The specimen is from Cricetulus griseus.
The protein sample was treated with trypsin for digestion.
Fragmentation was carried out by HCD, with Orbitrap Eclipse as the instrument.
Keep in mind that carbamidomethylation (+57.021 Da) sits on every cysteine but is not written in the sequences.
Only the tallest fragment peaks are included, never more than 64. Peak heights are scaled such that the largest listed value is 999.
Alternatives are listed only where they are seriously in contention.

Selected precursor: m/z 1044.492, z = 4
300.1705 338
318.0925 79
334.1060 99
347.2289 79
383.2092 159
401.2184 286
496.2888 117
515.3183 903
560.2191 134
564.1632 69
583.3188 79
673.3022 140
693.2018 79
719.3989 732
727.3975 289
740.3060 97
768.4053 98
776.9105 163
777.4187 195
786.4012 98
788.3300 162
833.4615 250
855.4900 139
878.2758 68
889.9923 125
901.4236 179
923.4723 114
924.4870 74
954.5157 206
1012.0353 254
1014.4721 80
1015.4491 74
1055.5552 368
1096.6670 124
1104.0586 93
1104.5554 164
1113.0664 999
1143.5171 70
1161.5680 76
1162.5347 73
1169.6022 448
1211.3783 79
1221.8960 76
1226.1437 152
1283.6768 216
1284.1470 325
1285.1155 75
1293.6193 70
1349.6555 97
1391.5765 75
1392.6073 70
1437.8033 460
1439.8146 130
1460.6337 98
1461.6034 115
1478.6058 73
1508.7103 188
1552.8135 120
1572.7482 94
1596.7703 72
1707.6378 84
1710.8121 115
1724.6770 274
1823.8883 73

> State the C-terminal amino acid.
Lysine [K].

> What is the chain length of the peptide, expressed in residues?
Residue count: 37.

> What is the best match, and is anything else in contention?
#1 LWTLSANDMEDDSMDLIDSDELLDPEDLKKPDPASLK: 99%

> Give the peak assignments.
347.2289 [y(3)], 515.3183 [y(5)], 727.3975 [y(7)], 855.4900 [y(8)], 1096.6670 [y(10)], 1437.8033 [y(13)], 719.3989 [y(13)^2], 1552.8135 [y(14)], 776.9105 [y(14)^2], 833.4615 [y(15)^2], 889.9923 [y(16)^2], 954.5157 [y(17)^2], 1012.0353 [y(18)^2], 1055.5552 [y(19)^2], 1113.0664 [y(20)^2], 1169.6022 [y(21)^2], 1226.1437 [y(22)^2], 1283.6768 [y(23)^2], 300.1705 [b(2)], 401.2184 [b(3)], 786.4012 [b(7)], 901.4236 [b(8)], 1391.5765 [b(12)], 1478.6058 [b(13)], 1724.6770 [b(15)], 1104.0586 [y(20)-H2O^2], 1104.5554 [y(20)-NH3^2], 383.2092 [b(3)-H2O], 496.2888 [b(4)-H2O], 583.3188 [b(5)-H2O], 768.4053 [b(7)-H2O], 1014.4721 [b(9)-H2O], 1015.4491 [b(9)-NH3], 1143.5171 [b(10)-H2O], 1461.6034 [b(13)-NH3], 1707.6378 [b(15)-NH3], 318.0925 [internal-DDS], 334.1060 [internal-DSM], 777.4187 [y(14)^2+i]

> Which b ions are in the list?
b2, b3, b7, b8, b12, b13 and b15.

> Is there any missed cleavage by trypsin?
1 found, after K29.

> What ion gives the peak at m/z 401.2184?
m/z 401.2184 is b(3): the first 3 residues (LWT), charge 1+.